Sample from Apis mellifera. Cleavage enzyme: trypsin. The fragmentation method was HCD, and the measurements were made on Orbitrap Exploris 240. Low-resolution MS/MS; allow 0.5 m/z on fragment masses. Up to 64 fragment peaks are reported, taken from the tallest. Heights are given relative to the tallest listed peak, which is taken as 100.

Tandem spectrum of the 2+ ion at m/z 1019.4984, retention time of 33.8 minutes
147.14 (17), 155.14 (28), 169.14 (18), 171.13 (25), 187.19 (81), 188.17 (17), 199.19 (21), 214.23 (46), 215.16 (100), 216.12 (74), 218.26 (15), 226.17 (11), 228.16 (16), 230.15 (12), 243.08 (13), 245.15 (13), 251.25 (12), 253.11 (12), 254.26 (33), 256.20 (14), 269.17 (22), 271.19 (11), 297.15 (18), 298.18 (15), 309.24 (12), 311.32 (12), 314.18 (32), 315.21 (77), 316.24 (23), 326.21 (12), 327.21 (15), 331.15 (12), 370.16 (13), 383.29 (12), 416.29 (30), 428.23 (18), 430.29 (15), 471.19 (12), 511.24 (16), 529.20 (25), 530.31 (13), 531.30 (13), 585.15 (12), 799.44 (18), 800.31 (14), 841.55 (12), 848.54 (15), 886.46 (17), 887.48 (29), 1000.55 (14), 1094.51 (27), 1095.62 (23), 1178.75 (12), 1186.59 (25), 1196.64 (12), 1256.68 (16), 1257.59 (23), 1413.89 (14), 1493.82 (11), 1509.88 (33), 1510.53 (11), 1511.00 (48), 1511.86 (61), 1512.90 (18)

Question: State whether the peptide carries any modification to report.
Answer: None to report.

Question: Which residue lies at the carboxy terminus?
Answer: K = lysine.

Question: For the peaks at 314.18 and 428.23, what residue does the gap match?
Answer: For a gap of 114.05, the match is asparagine (N), with residue mass 114.04.

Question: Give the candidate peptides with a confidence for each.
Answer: DVVNTPGVAADLSHMDTPAK
Confidence in the match: secure

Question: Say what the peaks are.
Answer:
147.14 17 y_1+
155.14 28 ?
169.14 18 ?
171.13 25 ?
187.19 81 a_2+
188.17 17 ?
199.19 21 ?
214.23 46 ?
215.16 100 b_2+
216.12 74 ?
218.26 15 y_2+
226.17 11 ?
228.16 16 ?
230.15 12 ?
243.08 13 ?
245.15 13 ?
251.25 12 ?
253.11 12 ?
254.26 33 ?
256.20 14 ?
269.17 22 ?
271.19 11 ?
297.15 18 y_3-H2O+ or b_3-NH3+
298.18 15 ?
309.24 12 ?
311.32 12 ?
314.18 32 b_3+
315.21 77 y_3+
316.24 23 ?
326.21 12 ?
327.21 15 ?
331.15 12 ?
370.16 13 ?
383.29 12 ?
416.29 30 y_4+
428.23 18 b_4+
430.29 15 ?
471.19 12 ?
511.24 16 b_5-H2O+
529.20 25 b_5+
530.31 13 ?
531.30 13 y_5+
585.15 12 ?
799.44 18 y_7+
800.31 14 ?
841.55 12 ?
848.54 15 ?
886.46 17 y_8+
887.48 29 ?
1000.55 14 ?
1094.51 27 ?
1095.62 23 ?
1178.75 12 ?
1186.59 25 ?
1196.64 12 ?
1256.68 16 y_12+
1257.59 23 ?
1413.89 14 ?
1493.82 11 ?
1509.88 33 y_15+
1510.53 11 ?
1511.00 48 ?
1511.86 61 ?
1512.90 18 ?

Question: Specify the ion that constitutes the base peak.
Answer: The peak at m/z 215.16 is assigned to b_2+, which represents the first 2 residues (DV), charge 1+.

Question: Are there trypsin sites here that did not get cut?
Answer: No missed cleavages.

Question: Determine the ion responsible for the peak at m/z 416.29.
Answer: At m/z 416.29 the ion is y_4+, which denotes the last 4 residues (TPAK), charge 1+.

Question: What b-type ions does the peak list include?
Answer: b2, b3, b4 and b5.